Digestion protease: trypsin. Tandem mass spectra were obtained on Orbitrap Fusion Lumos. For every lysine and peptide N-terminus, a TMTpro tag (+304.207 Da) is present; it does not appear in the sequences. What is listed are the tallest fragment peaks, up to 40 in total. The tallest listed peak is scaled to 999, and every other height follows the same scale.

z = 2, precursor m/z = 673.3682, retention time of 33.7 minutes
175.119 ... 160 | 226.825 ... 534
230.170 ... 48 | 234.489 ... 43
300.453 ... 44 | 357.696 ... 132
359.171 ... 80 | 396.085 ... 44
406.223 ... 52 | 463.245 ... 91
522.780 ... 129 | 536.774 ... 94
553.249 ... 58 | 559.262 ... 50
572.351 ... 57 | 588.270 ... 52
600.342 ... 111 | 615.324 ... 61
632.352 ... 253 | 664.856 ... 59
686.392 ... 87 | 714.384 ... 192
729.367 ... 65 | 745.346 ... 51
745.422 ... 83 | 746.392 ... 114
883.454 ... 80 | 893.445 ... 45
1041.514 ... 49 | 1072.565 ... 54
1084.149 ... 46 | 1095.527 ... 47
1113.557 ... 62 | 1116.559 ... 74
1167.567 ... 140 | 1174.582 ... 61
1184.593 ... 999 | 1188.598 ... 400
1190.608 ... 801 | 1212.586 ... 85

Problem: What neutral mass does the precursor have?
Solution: Subtract 1.00728 from the m/z and multiply the result by 2: 1344.722 Da.

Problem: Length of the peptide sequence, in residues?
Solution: Residue count: 9.

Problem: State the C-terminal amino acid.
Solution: That is arginine (R).

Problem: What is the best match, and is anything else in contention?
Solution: GTHNPNFVR, 99%

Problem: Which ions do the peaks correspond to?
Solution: 175.12: y1; 357.70: b4^2; 359.17: internal PNF; 406.22: b5^2; 463.25: b6^2; 536.77: b7^2; 572.35: a3; 600.34: b3; 615.32: y5-NH3; 632.35: y5; 664.86: parent-NH3^2; 686.39: a4; 714.38: b4; 729.37: y6-NH3; 746.39: y6; 883.45: y7

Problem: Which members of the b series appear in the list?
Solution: b3, b4, b5, b6 and b7.

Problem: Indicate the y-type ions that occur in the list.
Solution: y1, y5, y6 and y7.